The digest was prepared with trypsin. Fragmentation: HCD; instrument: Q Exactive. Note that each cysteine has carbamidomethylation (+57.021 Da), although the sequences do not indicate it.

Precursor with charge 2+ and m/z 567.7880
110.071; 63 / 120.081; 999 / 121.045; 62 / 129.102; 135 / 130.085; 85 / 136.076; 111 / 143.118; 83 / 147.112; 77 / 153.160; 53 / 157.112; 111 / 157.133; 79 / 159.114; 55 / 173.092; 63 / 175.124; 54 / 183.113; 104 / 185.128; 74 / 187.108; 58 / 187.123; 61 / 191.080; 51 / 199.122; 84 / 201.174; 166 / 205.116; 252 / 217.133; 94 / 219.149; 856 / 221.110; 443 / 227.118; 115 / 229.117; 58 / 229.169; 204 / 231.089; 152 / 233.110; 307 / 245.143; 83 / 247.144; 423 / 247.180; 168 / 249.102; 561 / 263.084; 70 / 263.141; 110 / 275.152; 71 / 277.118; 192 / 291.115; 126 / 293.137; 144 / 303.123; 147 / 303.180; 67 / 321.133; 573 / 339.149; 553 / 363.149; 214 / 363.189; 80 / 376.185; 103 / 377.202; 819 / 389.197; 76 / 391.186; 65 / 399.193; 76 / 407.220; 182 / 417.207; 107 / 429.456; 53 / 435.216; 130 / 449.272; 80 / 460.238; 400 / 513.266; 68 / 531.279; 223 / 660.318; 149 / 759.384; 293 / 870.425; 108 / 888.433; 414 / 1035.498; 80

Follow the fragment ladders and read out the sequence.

Taking the precursor at m/z 567.7880 with its charge of 2+, we get a neutral mass of 1133.561 Da.

y ladder, starting at 19.018 for water plus a proton, read from the C-terminus:
y1 147.112: +128.094 = K
y3 363.189: +216.077 = a gap (could be D + T, or E + S, in either order)
y4 460.238: +97.049 = P
y5 531.279: +71.041 = A
y6 660.318: +129.039 = E
y7 759.384: +99.066 = V
y8 888.433: +129.049 = E
y9 1035.498: +147.065 = F
MH+ - last y ion: 99.07 = V

The b ions, taken from the N-terminus, build up from a proton (1.007):
b2 247.144: +246.137 = a gap (could be F + V, in either order)
b3 376.185: +129.041 = E

Reading, N- to C-terminus: VFEVEAP(216.077 Da)K (unresolved stretches are given as masses).

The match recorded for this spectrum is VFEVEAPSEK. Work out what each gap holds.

- SE: calculated 216.075, observed 216.077
The peptide's calculated mass is 1133.560 Da.

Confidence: confident
Assigned peaks:
- 120.081: immonium F
- 129.102: y1-H2O
- 130.085: y1-NH3
- 147.112: y1
- 219.149: a2
- 247.144: b2
- 363.189: y3
- 376.185: b3
- 460.238: y4
- 513.266: y5-H2O
- 531.279: y5
- 660.318: y6
- 759.384: y7
- 870.425: y8-H2O
- 888.433: y8
- 1035.498: y9